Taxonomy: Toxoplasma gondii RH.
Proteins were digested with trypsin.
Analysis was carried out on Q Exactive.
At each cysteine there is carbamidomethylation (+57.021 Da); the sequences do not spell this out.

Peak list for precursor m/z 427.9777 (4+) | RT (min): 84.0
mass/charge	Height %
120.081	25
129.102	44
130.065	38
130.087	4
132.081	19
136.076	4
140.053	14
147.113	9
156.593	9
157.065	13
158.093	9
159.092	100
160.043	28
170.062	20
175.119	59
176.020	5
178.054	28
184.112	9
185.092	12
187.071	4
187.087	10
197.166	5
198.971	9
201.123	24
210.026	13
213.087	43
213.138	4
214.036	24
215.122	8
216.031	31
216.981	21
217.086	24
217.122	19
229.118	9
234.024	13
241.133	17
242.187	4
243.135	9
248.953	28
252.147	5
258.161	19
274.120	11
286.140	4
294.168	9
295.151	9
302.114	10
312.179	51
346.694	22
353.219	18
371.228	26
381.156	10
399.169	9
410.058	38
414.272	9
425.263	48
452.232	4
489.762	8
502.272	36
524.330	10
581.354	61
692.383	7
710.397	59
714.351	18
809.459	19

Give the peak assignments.
  156.59 y2 2+
  158.09 y1-NH3
  159.09 Imm-W
  175.12 y1
  185.09 int(PD-CO)
  187.07 int(EG)
  201.12 int(VE-CO)
  213.09 int(PD)
  213.14 y3 2+
  229.12 int(VE)
  242.19 b2
  243.14 int(LE)
  274.12 int(DW-CO)
  286.14 int(VEG)
  294.17 y2-H2O
  295.15 y2-NH3
  302.11 int(DW)
  312.18 y2
  346.69 y6-H2O 2+
  353.22 b3-H2O
  371.23 b3
  399.17 int(PDW)
  425.26 y3
  489.76 y8-NH3 2+
  502.27 b4
  524.33 y4
  581.35 y5
  692.38 y6-H2O
  710.40 y6
  714.35 b6
  809.46 y7

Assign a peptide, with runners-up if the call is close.
KLEMPDWVEGVIHR [very strong]

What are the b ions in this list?
b2, b3, b4 and b6.

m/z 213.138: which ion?
Peak m/z 213.138 -> y3 2+: the last 3 residues (IHR), charge 2+.